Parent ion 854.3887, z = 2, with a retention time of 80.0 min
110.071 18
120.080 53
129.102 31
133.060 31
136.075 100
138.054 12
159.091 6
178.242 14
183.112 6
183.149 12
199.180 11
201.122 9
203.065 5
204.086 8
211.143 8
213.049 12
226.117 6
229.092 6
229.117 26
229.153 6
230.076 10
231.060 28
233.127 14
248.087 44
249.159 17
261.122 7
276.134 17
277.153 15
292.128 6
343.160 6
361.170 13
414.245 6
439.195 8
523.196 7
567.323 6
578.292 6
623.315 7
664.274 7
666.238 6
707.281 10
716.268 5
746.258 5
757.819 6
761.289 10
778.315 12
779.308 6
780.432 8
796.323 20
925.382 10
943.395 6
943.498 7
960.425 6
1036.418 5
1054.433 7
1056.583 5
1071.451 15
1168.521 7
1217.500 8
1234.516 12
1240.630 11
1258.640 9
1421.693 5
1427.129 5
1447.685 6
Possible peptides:
1. NGGFM[Oxidation]TTAFQYIIDN (confidence 99%)
Modified residues: oxidation on M5
Chemical formula: C76H110N18O25S
Calculated mass: 1706.7610 Da
Error: +1.1 ppm
Intensity explained: 60%
Bonds covered: 9 of 14
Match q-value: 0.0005
Source protein: Cathepsin S (CTSS, P25774)
Protein positions: 181-195
Taxon: Homo sapiens
Order not fixed by the main ion series: N1-G3, F4-M5, T6-A8
Peaks accounted for:
ion	m/z
y1 +N	133.060
y2 +D	248.087
y3 +I	361.170
b3 +NGG	229.092
b5 +FM[Oxidation]	523.196
b8 +TTA	796.323
b9 +F	943.395
b10 +Q	1071.451
b11 +Y	1234.516
y2-H2O	230.076
y2-NH3	231.060
y3-H2O	343.160
b7-H2O	707.281
b8-H2O	778.315
b9-H2O	925.382
b10-NH3	1054.433
int(ID-CO)	201.122
int(ID)	229.117
int(YI-CO)	249.159
int(FQ)	276.134
int(YI)	277.153
int(QY)	292.128
int(FQY)	439.195
immonium F	120.080
immonium Y	136.075

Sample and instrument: Sample from Homo sapiens. Experimental condition: material: tumor tissue; clinical group: clear cell renal cell carcinoma; extract: HLA class II peptides (Tü39 and L243 immunoprecipitation). Protease digestion: not performed. Note that the data were acquired on LTQ Orbitrap with HCD fragmentation.